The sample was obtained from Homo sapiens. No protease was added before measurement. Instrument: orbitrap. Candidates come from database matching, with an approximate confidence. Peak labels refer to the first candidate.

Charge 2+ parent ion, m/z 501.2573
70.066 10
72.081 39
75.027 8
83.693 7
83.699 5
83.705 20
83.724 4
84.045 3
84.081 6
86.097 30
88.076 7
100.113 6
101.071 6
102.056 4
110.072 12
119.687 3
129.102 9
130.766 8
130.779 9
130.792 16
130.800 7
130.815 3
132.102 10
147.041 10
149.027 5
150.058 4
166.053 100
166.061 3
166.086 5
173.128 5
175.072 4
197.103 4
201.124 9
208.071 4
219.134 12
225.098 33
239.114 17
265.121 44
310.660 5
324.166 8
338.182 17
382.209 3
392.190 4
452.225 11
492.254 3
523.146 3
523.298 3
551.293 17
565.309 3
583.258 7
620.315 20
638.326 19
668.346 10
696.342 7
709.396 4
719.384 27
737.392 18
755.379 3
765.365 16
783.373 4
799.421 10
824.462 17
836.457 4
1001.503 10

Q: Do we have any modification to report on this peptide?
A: Reportable modification: yes; oxidation on M9.

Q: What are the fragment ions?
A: {"imm V": 72.08, "imm L/I": 86.10, "y(1)-CH4SO": 102.06, "imm H": 110.07, "y(1)": 166.05, "y(2)-CH4SO": 201.12, "b(2)": 239.11, "y(2)": 265.12, "b(3)": 338.18, "b(4)": 452.23, "p-H2O++": 492.25, "a(7)": 709.40, "b(7)-H2O": 719.38, "b(7)": 737.39, "b(8)": 836.46, "p": 1001.50}

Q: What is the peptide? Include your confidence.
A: THVNALTVM(ox) (confidence 99%)